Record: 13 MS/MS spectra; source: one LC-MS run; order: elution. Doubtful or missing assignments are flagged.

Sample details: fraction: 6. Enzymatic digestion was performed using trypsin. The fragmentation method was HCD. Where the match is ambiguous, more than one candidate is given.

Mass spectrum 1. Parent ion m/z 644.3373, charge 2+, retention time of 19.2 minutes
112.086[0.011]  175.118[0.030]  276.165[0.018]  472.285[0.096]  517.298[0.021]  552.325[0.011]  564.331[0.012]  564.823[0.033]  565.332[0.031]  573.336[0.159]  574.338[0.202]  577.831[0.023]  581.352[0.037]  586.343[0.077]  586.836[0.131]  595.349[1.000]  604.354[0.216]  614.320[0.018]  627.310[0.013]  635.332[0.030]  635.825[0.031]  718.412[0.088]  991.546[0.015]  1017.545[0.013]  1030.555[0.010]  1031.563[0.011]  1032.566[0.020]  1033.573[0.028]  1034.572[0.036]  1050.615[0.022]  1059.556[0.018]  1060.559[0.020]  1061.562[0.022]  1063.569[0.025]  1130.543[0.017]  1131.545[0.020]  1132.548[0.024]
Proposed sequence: (+304.21)-SRTS(+79.97)PVTR, 20%; alternatively (+304.21)-S(+79.97)RTSPVTR, 10%; alternatively none of these, 70%
These differ only in where the modification sits.
Measured neutral mass: 1286.660 Da
What each peak is, assuming the first: imm R-17 = 112.086, y1 = 175.118, y2 = 276.165, y4 = 472.285, prec-98^2 = 595.349, prec-18^2 = 635.332, prec-17^2 = 635.825, b4-98 = 718.412

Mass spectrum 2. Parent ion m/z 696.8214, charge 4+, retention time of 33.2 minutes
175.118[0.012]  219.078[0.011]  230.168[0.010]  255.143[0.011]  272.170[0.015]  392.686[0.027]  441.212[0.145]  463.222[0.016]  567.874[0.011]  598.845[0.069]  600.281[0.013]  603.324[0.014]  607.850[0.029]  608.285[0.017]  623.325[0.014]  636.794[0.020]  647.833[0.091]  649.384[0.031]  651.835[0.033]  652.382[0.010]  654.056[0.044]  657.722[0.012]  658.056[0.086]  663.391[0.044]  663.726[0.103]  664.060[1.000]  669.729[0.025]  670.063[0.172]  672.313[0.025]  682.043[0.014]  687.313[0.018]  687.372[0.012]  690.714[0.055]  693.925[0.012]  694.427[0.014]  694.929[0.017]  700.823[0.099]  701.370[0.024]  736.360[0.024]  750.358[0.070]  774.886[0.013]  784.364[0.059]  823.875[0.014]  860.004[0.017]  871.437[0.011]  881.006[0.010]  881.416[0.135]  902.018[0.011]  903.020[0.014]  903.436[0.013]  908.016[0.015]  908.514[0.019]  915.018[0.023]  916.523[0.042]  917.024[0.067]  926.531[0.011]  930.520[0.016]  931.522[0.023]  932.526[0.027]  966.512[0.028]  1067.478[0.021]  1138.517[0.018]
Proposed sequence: (+304.21)-SRGSQS(+79.97)VEGAGVM(+15.99)AGEPPSHSSGGR, 45%; alternatively (+304.21)-SRGS(+79.97)QSVEGAGVM(+15.99)AGEPPSHSSGGR, 30%; alternatively (+304.21)-S(+79.97)RGSQSVEGAGVM(+15.99)AGEPPSHSSGGR, 25%
These differ only in where the modification sits.
Measured neutral mass: 2783.256 Da
What each peak is, assuming the first: y1 = 175.118, y8^2 = 392.686, y9^2 = 441.212, y5 = 463.222, y6 = 600.281, b8^2 = 608.285, b10-98^2 = 623.325, b9^2 = 636.794, b11-98^2 = 651.835, b10^2 = 672.313, y7 = 687.313, b11^2 = 700.823, b12-98^2 = 701.370, b12^2 = 750.358, b13-98^2 = 774.886, y8 = 784.364, b13^2 = 823.875, y9 = 881.416, b16-98^2 = 903.436, y11 = 1067.478, y12 = 1138.517

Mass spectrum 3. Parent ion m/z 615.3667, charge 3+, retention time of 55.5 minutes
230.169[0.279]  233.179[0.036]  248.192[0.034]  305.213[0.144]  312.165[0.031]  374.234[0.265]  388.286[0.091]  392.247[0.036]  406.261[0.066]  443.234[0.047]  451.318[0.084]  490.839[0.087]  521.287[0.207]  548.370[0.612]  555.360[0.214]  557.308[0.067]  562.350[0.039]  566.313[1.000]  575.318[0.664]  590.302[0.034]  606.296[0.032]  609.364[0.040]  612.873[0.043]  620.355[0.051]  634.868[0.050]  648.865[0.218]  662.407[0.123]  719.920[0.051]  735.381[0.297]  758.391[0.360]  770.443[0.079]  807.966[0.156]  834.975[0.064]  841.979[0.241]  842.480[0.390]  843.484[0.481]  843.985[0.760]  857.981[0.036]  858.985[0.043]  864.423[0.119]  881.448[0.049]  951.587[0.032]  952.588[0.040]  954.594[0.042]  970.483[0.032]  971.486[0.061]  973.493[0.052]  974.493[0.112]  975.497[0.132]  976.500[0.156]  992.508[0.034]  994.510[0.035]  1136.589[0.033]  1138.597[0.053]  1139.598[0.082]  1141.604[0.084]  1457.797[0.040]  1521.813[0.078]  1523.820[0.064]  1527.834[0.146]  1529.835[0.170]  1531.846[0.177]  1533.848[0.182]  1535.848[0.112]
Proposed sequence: unassigned
Measured neutral mass: 1843.078 Da

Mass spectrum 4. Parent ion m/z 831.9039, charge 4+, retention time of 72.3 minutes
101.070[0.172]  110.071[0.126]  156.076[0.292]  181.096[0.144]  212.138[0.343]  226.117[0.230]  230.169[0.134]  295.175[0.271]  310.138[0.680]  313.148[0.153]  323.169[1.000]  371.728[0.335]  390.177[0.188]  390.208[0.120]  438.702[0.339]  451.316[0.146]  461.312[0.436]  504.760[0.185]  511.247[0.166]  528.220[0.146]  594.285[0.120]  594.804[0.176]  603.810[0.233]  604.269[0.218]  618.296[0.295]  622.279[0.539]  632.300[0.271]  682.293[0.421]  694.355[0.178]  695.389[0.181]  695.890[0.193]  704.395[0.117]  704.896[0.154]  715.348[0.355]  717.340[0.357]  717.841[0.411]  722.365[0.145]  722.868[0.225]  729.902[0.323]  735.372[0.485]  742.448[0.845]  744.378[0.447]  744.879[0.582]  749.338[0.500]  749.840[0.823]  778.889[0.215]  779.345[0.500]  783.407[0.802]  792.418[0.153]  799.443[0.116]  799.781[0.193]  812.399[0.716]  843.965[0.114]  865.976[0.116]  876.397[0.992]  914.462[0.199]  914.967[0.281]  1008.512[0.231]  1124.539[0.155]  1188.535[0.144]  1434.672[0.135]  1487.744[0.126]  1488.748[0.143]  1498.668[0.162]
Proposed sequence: (+304.21)-RPTT(+79.97)PAPTPTTPPQPPDPSQPPPGPM(+15.99)QH, 75%; alternatively (+304.21)-RPT(+79.97)TPAPTPTTPPQPPDPSQPPPGPM(+15.99)QH, 15%
These differ only in where the modification sits.
Measured neutral mass: 3323.586 Da
What each peak is, assuming the first: imm Q = 101.070, imm H = 110.071, y1 = 156.076, internal PQ = 226.117, internal PPD = 310.138, internal PSQ = 313.148, internal PPQ = 323.169, b4-98^2 = 371.728, y7^2 = 390.177, y8^2 = 438.702, b1 = 461.312, b6^2 = 504.760, y4 = 528.220, b8-18^2 = 594.804, b8^2 = 603.810, y6-64 = 618.296, internal PPDPSQ = 622.279, internal PPQPPD = 632.300, y6 = 682.293, b11-98^2 = 704.395, b11-98^2 M+1 = 704.896, y7-64 = 715.348, y14-64^2 = 717.340, y14-64^2 M+1 = 717.841, b4-98 = 742.448, b11-18^2 = 744.378, b11-18^2 M+1 = 744.879, y14^2 = 749.338, y14^2 M+1 = 749.840, y7 = 779.345, y8-64 = 812.399, y8 = 876.397, b14^2 = 914.462, b14^2 M+1 = 914.967, b6 = 1008.512, y11-64 = 1124.539, y11 = 1188.535, b11-18 = 1487.744, b11-18 M+1 = 1488.748

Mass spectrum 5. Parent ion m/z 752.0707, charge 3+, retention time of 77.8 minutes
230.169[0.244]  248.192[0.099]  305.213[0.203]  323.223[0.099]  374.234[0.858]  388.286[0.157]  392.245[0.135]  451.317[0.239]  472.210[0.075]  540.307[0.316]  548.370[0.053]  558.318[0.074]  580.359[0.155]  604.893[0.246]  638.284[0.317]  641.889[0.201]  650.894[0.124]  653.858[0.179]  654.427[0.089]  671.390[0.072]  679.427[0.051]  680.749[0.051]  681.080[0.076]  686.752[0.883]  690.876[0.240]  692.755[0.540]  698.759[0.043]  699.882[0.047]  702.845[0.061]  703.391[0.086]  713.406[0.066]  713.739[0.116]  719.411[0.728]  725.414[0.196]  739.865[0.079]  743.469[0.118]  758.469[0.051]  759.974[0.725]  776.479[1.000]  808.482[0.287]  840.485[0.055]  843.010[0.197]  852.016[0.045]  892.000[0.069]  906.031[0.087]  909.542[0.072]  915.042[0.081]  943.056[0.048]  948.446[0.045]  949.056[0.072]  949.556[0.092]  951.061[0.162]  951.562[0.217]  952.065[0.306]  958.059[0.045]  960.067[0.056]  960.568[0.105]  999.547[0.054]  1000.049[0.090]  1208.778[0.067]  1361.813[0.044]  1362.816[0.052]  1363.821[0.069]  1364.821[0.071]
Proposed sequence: (+304.21)-S(+79.97)PS(+79.97)PNVK(+304.21)PVEK(+304.21), 99%
PTMs: a TMTpro tag on the N-terminus, phosphorylation on S1, phosphorylation on S3, a TMTpro tag on K7 and a TMTpro tag on K11
Calculated mass: 2253.1993 Da
Error: -4.0 ppm
Measured neutral mass: 2253.190 Da
What each peak is: tag ion = 305.213, y1 = 451.317, b1 = 472.210, y2 = 580.359, y5^2 = 604.893, b3-98 = 638.284, y6^2 = 654.427, y3 = 679.427, b7-98^2 = 690.876, prec-98^3 = 719.411, b7^2 = 739.865, internal PNVK(+304.21) = 743.469, y4-18 = 758.469, y8^2 = 759.974, y4 = 776.479, y10-98^2 = 843.010, y10^2 = 892.000, b6-98 = 948.446, y5 = 1208.778

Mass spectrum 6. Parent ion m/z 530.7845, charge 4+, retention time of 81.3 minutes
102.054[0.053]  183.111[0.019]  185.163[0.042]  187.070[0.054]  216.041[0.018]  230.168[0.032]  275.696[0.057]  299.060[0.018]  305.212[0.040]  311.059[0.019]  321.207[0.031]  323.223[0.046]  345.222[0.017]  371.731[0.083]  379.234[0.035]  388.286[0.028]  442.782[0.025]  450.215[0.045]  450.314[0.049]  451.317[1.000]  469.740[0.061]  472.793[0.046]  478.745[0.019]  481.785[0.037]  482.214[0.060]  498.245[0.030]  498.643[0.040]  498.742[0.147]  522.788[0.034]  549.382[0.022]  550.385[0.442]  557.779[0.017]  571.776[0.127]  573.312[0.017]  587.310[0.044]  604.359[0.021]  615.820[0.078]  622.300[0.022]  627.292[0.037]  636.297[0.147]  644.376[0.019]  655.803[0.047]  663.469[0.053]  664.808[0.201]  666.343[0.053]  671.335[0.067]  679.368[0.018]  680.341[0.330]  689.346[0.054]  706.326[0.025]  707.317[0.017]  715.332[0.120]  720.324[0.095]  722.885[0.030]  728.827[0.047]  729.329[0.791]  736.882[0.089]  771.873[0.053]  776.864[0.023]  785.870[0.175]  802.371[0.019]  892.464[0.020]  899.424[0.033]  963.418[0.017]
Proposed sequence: (+304.21)-RNS(+79.97)LTGEEGELVK(+304.21), 75%; alternatively (+304.21)-RNSLT(+79.97)GEEGELVK(+304.21), 15%
These differ only in where the modification sits.
Measured neutral mass: 2119.109 Da
What each peak is, assuming the first: imm E = 102.054, internal GE = 187.070, y2^2 = 275.696, tag ion = 305.212, b4-98^2 = 379.234, y1 = 451.317, b5-18^2 = 469.740, b5^2 = 478.745, b6-17^2 = 498.742, b7-98^2 = 522.788, y2 = 550.385, b7^2 = 571.776, b8-98^2 = 587.310, b9-98^2 = 615.820, b8-18^2 = 627.292, b8^2 = 636.297, b3-98 = 644.376, b9-18^2 = 655.803, y3 = 663.469, b9^2 = 664.808, b10-98^2 = 680.341, b10-18^2 = 720.324, b10^2 = 729.329, b11-98^2 = 736.882, b11-18^2 = 776.864, b11^2 = 785.870

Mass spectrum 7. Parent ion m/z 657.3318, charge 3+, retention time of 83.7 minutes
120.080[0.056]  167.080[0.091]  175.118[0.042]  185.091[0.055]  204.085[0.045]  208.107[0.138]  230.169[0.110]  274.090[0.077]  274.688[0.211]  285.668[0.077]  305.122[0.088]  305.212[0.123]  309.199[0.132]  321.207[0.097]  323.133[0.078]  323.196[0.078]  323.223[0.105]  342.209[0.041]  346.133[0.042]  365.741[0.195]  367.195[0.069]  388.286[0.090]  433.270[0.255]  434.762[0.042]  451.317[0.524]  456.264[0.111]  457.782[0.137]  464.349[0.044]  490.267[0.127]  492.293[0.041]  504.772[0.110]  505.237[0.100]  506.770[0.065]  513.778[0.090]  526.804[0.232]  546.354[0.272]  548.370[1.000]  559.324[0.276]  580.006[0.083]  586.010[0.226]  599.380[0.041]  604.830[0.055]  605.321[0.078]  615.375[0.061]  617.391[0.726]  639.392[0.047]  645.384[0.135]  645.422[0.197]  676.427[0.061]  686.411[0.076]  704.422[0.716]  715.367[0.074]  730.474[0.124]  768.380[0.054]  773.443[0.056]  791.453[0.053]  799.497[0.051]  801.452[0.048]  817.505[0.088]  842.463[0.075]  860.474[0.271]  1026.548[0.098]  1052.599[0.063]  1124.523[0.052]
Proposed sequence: (+304.21)-QIASSS(+79.97)PSLS(+79.97)PK(+304.21), 95%
PTMs: a TMTpro tag on the N-terminus, phosphorylation on S6, phosphorylation on S10 and a TMTpro tag on K12
Calculated mass: 1968.9820 Da
Error: -4.3 ppm
Measured neutral mass: 1968.974 Da
What each peak is: internal PS-18 = 167.080, internal PS = 185.091, y2^2 = 274.688, tag ion = 305.212, y3-98^2 = 309.199, y4-98^2 = 365.741, b1 = 433.270, y1 = 451.317, y6-98^2 = 457.782, y6^2 = 506.770, b2 = 546.354, y2 = 548.370, b3-18 = 599.380, b3 = 617.391, a4 = 676.427, b4-18 = 686.411, b4 = 704.422, y3 = 715.367, y4-98 = 730.474, b5-18 = 773.443, b5 = 791.453, y5-98 = 817.505, b6-98 = 860.474, b8-18 = 1124.523

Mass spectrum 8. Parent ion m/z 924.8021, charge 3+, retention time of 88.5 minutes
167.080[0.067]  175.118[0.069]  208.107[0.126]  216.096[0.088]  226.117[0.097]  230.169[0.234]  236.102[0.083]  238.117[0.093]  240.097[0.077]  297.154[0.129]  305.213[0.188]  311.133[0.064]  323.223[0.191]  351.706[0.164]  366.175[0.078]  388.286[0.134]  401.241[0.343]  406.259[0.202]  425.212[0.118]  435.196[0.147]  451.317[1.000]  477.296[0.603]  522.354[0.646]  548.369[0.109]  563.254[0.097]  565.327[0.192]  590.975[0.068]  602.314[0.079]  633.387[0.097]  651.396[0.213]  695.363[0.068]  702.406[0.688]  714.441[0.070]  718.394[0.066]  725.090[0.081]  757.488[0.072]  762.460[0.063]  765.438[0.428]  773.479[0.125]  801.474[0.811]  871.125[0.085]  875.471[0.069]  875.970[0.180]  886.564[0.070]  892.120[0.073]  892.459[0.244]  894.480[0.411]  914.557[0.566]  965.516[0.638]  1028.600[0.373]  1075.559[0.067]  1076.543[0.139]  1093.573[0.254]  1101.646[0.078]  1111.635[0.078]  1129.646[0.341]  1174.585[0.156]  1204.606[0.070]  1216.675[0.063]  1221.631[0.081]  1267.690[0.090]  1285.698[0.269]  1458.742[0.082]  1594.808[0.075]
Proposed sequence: (+304.21)-TAPQVLNTSS(+79.97)PAQQAENEAK(+304.21), 98%
PTMs: a TMTpro tag on the N-terminus, phosphorylation on S10 and a TMTpro tag on K20
Calculated mass: 2771.3988 Da
Error: -5.2 ppm
Measured neutral mass: 2771.384 Da
What each peak is: internal NT = 216.096, internal PQ = 226.117, internal APQ = 297.154, tag ion = 305.213, b1 = 406.259, internal PAQQ = 425.212, y1 = 451.317, b2 = 477.296, y2 = 522.354, y8-18^2 = 602.314, y3-18 = 633.387, y3 = 651.396, y10^2 = 695.363, b4 = 702.406, y4 = 765.438, a5 = 773.479, b5 = 801.474, a6 = 886.564, y5 = 894.480, b6 = 914.557, y6 = 965.516, b7 = 1028.600, y7-18 = 1075.559, y7-17 = 1076.543, y7 = 1093.573, a8 = 1101.646, b8-18 = 1111.635, b8 = 1129.646, y8-17 = 1204.606, b9 = 1216.675, y8 = 1221.631, b10-98 = 1285.698, y11-98 = 1458.742

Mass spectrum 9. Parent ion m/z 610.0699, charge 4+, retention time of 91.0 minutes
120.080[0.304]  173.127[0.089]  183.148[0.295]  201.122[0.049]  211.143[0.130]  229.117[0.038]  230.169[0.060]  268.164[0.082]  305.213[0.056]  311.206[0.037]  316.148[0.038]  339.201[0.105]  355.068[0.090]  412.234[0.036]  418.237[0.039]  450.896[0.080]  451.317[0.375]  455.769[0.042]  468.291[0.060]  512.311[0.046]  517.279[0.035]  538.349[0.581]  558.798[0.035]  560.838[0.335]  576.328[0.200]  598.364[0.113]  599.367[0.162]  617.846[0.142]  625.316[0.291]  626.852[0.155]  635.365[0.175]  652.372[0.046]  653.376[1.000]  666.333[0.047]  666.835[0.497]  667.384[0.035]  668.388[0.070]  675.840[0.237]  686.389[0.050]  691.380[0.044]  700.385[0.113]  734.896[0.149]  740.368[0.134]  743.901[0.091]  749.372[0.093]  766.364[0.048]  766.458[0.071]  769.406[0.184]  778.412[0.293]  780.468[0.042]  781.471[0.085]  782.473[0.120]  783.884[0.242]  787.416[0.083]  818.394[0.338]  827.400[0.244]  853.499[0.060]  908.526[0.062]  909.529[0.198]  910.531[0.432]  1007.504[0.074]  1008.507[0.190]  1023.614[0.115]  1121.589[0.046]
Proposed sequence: (+304.21)-K(+304.21)S(+79.97)ETDTFSSIDSK(+304.21), 90%
PTMs: a TMTpro tag on the N-terminus, a TMTpro tag on K1, phosphorylation on S2 and a TMTpro tag on K13
Calculated mass: 2436.2607 Da
Error: -4.2 ppm
Measured neutral mass: 2436.250 Da
What each peak is: imm F = 120.080, internal SI-28 = 173.127, internal SI = 201.122, internal ID = 229.117, tag ion = 305.213, internal SID = 316.148, y1 = 451.317, b3-98^2 = 468.291, b3^2 = 517.279, y2 = 538.349, b4-18^2 = 558.798, b5-98^2 = 576.328, b5^2 = 625.316, b6-98^2 = 626.852, y3-18 = 635.365, y3 = 653.376, b6-18^2 = 666.835, b6^2 = 675.840, b7-98^2 = 700.385, b7-18^2 = 740.368, b8-98^2 = 743.901, b7^2 = 749.372, y4 = 766.458, b8-18^2 = 783.884, b9-98^2 = 787.416, b9-18^2 = 827.400

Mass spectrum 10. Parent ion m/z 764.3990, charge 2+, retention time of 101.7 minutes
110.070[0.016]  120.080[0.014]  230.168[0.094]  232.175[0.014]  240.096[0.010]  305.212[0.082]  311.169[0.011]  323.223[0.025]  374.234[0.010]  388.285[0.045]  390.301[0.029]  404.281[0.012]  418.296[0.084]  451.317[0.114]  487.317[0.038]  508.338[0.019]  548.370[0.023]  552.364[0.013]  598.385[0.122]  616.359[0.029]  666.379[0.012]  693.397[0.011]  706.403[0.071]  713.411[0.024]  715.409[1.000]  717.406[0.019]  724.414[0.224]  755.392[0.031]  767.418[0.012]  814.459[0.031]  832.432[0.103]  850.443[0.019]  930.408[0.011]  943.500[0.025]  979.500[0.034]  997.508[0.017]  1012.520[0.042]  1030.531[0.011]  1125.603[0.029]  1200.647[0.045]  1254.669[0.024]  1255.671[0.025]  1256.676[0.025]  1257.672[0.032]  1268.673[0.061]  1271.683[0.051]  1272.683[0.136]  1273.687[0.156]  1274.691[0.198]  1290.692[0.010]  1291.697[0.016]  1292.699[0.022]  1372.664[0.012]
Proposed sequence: (+304.21)-LS(+79.97)ETDFK(+304.21), 99%
PTMs: a TMTpro tag on the N-terminus, phosphorylation on S2 and a TMTpro tag on K7
Calculated mass: 1526.7879 Da
Error: -2.9 ppm
Measured neutral mass: 1526.783 Da
What each peak is: imm F = 120.080, tag ion = 305.212, a1 = 390.301, b1 = 418.296, y1 = 451.317, b2-98 = 487.317, y2 = 598.385, b3-98 = 616.359, y3 = 713.411, prec-98^2 = 715.409, b4-98 = 717.406, prec-18^2 = 755.392, y4 = 814.459, b5-98 = 832.432, b5 = 930.408, y5 = 943.500, b6-98 = 979.500, y6-98 = 1012.520

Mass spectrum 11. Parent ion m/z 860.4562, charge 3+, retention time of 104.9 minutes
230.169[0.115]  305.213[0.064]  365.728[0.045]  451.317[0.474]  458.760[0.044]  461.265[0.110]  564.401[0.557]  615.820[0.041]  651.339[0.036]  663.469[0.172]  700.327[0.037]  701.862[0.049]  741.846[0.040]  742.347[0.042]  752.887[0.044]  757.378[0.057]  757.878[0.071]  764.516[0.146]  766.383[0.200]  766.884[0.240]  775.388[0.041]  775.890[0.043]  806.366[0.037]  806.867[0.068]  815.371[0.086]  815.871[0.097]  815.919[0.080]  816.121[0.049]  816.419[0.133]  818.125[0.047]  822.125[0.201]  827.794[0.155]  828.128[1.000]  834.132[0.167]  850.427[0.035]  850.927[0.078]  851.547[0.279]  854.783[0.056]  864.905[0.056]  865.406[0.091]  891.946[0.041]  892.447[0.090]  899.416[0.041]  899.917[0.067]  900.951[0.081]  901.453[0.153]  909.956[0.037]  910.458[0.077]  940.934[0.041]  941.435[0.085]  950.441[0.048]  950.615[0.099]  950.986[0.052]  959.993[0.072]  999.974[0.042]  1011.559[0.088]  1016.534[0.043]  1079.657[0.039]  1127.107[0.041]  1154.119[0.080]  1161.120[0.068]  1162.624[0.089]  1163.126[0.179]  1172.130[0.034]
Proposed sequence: (+304.21)-S(+79.97)SLRGEAENATEVSTVLK(+304.21), 50%; alternatively (+304.21)-SS(+79.97)LRGEAENATEVSTVLK(+304.21), 50%
These differ only in where the modification sits.
Measured neutral mass: 2578.347 Da
What each peak is, assuming the first: tag ion = 305.213, b4-98^2 = 365.728, y1 = 451.317, b6-98^2 = 458.760, b2-98 = 461.265, y2 = 564.401, b9-98^2 = 615.820, b10-98^2 = 651.339, y3 = 663.469, b10^2 = 700.327, b11-98^2 = 701.862, b11-18^2 = 741.846, b11-18^2 M+1 = 742.347, y4 = 764.516, b12-98^2 = 766.383, b12-98^2 M+1 = 766.884, b12-18^2 = 806.366, b12-18^2 M+1 = 806.867, b12^2 = 815.371, b12^2 M+1 = 815.871, b13-98^2 = 815.919, b13-98^2 M+1 = 816.419, prec-98^3 = 827.794, y5 = 851.547, prec-17^3 = 854.783, b13^2 = 864.905, b13^2 M+1 = 865.406, b14-18^2 = 899.416, b14-18^2 M+1 = 899.917, b15-98^2 = 909.956, b15-98^2 M+1 = 910.458, y6 = 950.615, b16-17^2 = 999.974, y7 = 1079.657

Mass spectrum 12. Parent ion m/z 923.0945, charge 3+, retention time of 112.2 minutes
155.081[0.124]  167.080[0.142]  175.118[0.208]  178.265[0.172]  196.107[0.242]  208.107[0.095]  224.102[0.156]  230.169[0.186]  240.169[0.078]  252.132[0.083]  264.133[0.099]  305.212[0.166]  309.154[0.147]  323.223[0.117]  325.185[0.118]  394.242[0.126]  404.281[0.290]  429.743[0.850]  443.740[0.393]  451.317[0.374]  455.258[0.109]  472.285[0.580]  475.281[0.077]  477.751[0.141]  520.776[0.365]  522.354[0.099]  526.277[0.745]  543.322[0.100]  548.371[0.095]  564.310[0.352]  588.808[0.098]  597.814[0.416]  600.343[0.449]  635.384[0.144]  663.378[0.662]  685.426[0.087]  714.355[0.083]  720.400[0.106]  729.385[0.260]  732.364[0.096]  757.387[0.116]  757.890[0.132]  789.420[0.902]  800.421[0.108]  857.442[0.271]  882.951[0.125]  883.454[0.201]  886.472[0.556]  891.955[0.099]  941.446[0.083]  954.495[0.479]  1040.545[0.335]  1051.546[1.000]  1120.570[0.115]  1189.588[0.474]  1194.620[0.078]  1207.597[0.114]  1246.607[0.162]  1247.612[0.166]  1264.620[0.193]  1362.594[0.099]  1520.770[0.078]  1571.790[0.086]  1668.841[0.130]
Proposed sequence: (+304.21)-VC(+57.02)VGS(+79.97)PPGPGLGSS(+79.97)PPGAEGAPSLR, 90%; alternatively (+304.21)-VC(+57.02)VGS(+79.97)PPGPGLGS(+79.97)SPPGAEGAPSLR, 5%
These differ only in where the modification sits.
PTMs: a TMTpro tag on the N-terminus, carbamidomethylation on C2, phosphorylation on S5 and phosphorylation on S14
Calculated mass: 2766.2774 Da
Error: -5.7 ppm
Measured neutral mass: 2766.262 Da
What each peak is, assuming the first: internal PG = 155.081, y1 = 175.118, internal PPG = 252.132, tag ion = 305.212, internal PGPG = 309.154, internal GPGL = 325.185, b1 = 404.281, y4-17 = 455.258, y4 = 472.285, y10^2 = 477.751, y11^2 = 526.277, y5 = 543.322, b2 = 564.310, y6 = 600.343, a3 = 635.384, b3 = 663.378, b4 = 720.400, y7 = 729.385, b5-98 = 789.420, y8 = 800.421, y9 = 857.442, b6-98 = 886.472, y20-98^2 = 891.955, y10 = 954.495, b8-98 = 1040.545, y11 = 1051.546, y12-98 = 1120.570, b10-98 = 1194.620, y13-98 = 1207.597, y14-98 = 1264.620, y14 = 1362.594

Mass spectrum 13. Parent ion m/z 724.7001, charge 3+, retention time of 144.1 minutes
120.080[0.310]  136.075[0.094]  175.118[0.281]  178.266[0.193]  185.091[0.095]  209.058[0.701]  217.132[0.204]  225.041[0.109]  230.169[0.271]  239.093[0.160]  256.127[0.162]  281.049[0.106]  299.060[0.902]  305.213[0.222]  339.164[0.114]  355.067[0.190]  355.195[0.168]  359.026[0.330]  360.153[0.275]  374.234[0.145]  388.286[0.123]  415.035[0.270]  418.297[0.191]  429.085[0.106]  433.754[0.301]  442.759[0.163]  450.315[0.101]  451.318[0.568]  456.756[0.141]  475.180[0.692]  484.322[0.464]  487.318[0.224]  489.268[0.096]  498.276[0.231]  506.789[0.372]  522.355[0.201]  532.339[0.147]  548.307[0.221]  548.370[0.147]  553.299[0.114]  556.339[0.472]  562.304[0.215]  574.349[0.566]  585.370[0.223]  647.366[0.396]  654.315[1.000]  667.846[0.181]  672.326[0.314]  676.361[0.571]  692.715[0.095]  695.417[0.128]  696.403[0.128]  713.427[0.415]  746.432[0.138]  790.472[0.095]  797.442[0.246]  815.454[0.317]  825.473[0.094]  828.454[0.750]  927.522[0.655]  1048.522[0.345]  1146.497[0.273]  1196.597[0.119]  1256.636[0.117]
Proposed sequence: (+304.21)-S(+79.97)LSPFDDVVDQTPVIR, 90%; alternatively (+304.21)-SLS(+79.97)PFDDVVDQTPVIR, 10%
These differ only in where the modification sits.
PTMs: a TMTpro tag on the N-terminus and phosphorylation on S1
Calculated mass: 2171.0836 Da
Error: -2.4 ppm
Measured neutral mass: 2171.078 Da
What each peak is, assuming the first: imm F = 120.080, y1 = 175.118, tag ion = 305.213, internal PFD = 360.153, internal PFDD = 475.180, y4 = 484.322, b2-98 = 487.318, y10-18^2 = 562.304, b3-98 = 574.349, y5 = 585.370, b3-18 = 654.315, b3 = 672.326, y6-18 = 695.417, y6-17 = 696.403, y6 = 713.427, y7 = 828.454, y8 = 927.522, b7-98 = 1048.522, b7 = 1146.497, y11 = 1256.636